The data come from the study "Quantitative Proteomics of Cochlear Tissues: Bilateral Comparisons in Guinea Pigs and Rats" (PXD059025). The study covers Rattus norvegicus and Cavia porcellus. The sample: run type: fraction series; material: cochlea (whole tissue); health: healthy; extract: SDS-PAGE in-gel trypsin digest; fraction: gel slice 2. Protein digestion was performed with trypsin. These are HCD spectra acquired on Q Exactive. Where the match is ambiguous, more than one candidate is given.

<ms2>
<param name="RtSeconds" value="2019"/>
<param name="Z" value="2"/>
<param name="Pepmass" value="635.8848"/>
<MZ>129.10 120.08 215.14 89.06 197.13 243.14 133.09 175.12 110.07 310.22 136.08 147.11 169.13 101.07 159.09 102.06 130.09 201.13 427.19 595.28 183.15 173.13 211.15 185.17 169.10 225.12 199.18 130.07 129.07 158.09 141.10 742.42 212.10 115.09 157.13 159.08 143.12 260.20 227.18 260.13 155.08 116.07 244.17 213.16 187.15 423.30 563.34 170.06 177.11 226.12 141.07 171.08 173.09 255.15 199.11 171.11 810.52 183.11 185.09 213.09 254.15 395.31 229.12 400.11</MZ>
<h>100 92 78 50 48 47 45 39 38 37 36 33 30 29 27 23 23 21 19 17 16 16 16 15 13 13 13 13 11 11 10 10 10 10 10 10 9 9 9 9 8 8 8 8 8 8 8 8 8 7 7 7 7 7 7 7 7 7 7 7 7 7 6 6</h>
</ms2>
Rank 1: SVVSLKRGAEPK [0.50]; or other [0.50]
Measured neutral mass: 1269.755 Da
Labelled peaks: {"102.06": "imm E", "129.10": "y1-H2O", "130.09": "y1-NH3", "147.11": "y1", "169.10": "b2-H2O", "244.17": "y2"}